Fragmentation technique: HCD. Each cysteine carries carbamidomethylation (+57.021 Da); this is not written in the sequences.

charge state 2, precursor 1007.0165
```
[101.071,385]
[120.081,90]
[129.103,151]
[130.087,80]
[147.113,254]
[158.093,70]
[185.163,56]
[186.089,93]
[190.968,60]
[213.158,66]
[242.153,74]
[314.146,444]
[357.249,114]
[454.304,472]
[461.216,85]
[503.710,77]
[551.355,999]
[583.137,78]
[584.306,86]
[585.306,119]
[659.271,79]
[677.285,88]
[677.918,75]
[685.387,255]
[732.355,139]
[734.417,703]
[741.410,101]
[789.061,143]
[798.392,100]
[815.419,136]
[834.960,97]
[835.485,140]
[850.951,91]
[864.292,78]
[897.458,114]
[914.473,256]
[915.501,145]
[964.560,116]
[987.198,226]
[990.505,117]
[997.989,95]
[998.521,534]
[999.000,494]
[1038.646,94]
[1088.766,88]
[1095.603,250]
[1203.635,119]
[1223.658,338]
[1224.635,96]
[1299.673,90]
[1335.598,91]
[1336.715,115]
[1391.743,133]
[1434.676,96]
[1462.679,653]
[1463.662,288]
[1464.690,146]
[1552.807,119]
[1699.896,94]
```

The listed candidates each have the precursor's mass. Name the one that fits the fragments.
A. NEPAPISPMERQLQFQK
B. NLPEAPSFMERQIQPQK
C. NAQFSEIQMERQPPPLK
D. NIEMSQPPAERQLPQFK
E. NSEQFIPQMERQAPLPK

Answer C: NAQFSEIQMERQPPPLK.

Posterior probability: 99%
Peaks accounted for: y_1 (147.11) | y_3 (357.25) | y_4 (454.30) | y_5 (551.36) | y_8 (964.56) | y_9 (1095.60) | y_10 (1223.66) | y_13 (1552.81) | y_14 (1699.90) | y_15++ (914.47) | b_2 (186.09) | b_3 (314.15) | b_4 (461.22) | b_6 (677.29) | b_12 (1462.68) | y_1-H2O (129.10) | y_1-NH3 (130.09) | b_6-H2O (659.27) | a_2 (158.09) | a_12 (1434.68) | p-NH3++ (998.52) | Imm-Q (101.07) | Imm-F (120.08)